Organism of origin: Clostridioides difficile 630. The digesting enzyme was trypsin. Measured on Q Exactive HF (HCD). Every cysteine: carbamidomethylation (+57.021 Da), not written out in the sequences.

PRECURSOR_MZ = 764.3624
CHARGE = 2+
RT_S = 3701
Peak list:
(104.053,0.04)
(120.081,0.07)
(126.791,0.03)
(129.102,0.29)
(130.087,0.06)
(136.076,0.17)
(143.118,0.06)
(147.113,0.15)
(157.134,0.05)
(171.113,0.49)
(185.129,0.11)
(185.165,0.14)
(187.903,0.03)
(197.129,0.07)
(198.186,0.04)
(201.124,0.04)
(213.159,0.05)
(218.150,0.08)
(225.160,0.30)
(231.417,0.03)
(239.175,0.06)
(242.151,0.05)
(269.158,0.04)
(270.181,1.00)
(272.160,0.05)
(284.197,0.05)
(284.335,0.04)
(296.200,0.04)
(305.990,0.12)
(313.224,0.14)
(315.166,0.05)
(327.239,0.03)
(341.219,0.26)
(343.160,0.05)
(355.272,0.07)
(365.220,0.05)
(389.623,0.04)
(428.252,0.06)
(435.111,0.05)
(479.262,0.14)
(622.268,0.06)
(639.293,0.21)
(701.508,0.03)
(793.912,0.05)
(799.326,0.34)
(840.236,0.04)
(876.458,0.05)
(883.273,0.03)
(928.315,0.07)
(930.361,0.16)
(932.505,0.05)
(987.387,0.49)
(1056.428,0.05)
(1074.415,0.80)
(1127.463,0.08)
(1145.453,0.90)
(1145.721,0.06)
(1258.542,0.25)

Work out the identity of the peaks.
{"104.053": "M immonium", "120.081": "F immonium", "129.102": "y1-18", "130.087": "y1-17", "143.118": "a2", "147.113": "y1", "157.134": "internal IA-28", "171.113": "b2", "185.129": "internal IA", "185.165": "internal VI-28", "201.124": "y2-17", "213.159": "internal VI", "218.150": "y2", "270.181": "b3", "272.160": "internal IAS", "284.197": "internal VIA", "341.219": "internal GVIA", "365.220": "y3", "435.111": "internal CCN", "479.262": "y4", "622.268": "y5-17", "639.293": "y5", "799.326": "y6", "930.361": "y7", "987.387": "y8", "1074.415": "y9", "1145.453": "y10", "1258.542": "y11"}

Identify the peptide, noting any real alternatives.
IGVIASGMCCNFAK (confidence 99%)

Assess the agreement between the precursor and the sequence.
Calculation gives m/z 764.3595, hence an error of +3.8 ppm.

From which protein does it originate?
Indolepyruvate oxidoreductase subunit IorA (iorA, Q181W5), residues 230 to 243.

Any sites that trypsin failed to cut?
Missed cleavages: none.

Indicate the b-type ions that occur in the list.
b2 and b3.